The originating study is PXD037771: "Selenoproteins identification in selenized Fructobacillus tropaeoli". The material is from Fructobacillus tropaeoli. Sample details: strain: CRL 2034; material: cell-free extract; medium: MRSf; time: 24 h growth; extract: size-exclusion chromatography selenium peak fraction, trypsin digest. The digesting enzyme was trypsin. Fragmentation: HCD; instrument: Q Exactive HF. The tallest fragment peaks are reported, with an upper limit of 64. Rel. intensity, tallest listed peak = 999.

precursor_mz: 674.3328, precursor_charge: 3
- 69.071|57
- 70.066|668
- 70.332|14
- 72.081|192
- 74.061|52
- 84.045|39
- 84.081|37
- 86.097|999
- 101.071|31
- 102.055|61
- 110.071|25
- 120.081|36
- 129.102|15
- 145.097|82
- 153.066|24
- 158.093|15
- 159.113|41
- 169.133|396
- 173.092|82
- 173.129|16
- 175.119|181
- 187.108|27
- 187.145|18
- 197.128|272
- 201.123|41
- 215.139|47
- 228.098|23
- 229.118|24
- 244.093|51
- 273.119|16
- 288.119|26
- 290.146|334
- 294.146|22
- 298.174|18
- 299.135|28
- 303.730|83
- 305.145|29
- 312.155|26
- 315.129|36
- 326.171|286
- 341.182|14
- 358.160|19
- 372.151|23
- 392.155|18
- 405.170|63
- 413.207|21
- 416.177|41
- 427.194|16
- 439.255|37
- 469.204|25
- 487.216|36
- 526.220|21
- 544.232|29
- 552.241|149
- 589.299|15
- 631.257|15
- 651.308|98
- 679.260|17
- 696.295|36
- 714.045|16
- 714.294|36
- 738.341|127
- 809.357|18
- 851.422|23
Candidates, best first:
- TADQAGSTIPVEISVFDDR	0.99
Calculated mass: 2019.9749 Da
Precursor mass error: +0.8 ppm
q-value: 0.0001
From protein: Large ribosomal subunit protein uL11 (rplK, A0A3F3H0T5)
Location: 46-64
Protein's organism: Fructobacillus tropaeoli
Order not fixed by the main ion series: T1-A2, S7-E12
Fragment assignments: 175.119 is y1 | 290.146 is y2 | 405.170 is y3 | 552.241 is y4 | 651.308 is y5 | 738.341 is y6 | 851.422 is y7 | 173.092 is b2 | 288.119 is b3 | 416.177 is b4 | 487.216 is b5 | 544.232 is b6 | 158.093 is y1-NH3 | 273.119 is y2-NH3 | 469.204 is b5-H2O | 526.220 is b6-H2O | 74.061 is a1 | 145.097 is a2 | 159.113 is int(SV-CO) | 169.133 is int(PV-CO) | 173.129 is int(IS-CO) | 187.108 is int(SV) | 187.145 is int(TI-CO) | 197.128 is int(PV) | 201.123 is int(IS) | 215.139 is int(TI) | 229.118 is int(VE) | 244.093 is int(DQ) | 315.129 is int(ADQ) | 326.171 is int(PVE) | 372.151 is int(DQAG) | 439.255 is int(IPVE) | 70.066 is imm P | 72.081 is imm V | 84.045 is imm E-H2O | 86.097 is imm L/I | 101.071 is imm Q | 102.055 is imm E | 120.081 is imm F